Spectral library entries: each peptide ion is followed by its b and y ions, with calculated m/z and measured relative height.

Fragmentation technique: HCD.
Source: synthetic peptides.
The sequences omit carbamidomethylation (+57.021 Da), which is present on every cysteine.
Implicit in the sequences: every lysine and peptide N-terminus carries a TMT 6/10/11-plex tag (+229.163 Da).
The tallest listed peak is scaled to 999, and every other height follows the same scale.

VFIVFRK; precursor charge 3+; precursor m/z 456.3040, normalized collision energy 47
266.692 20 y2^2+
329.239 789 b1
376.276 390 y1
389.760 20 y4^2+
446.303 20 y5^2+
476.307 999 b2
519.837 40 y6^2+
589.391 340 b3
688.460 80 b4
778.514 20 y4
835.528 20 b5
1038.666 30 y6

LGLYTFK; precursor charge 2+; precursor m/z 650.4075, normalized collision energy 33
343.254 999 b1
376.276 559 y1
400.276 500 b2
513.360 669 b3
523.344 410 y2
624.392 639 y3
676.423 420 b4
777.471 240 b5
787.455 569 y4
900.539 120 y5
924.539 100 b6
957.561 599 y6

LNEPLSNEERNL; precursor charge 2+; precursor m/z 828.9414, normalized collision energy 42
132.102 20 y1
246.145 50 y2
343.254 629 b1
402.246 360 y3
457.297 709 b2
531.289 370 y4
586.340 999 b3
660.331 60 y5
683.393 190 b4
706.373 60 b10^2+
763.394 20 b11^2+
774.374 50 y6
796.477 200 b5
861.406 120 y7
883.509 100 b6
974.490 20 y8
997.552 90 b7
1071.543 410 y9
1126.594 50 b8
1200.585 40 y10
1255.637 40 b9
1314.628 120 y11

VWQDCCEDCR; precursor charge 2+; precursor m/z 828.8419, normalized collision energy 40
175.119 250 y1
329.239 480 b1
335.150 999 y2
450.177 90 y3
515.318 160 b2
579.219 40 y4
643.377 80 b3
739.250 30 y5
758.403 180 b4
899.280 180 y6
918.434 40 b5
1014.307 30 y7
1078.465 20 b6
1322.534 20 b8
1328.445 40 y9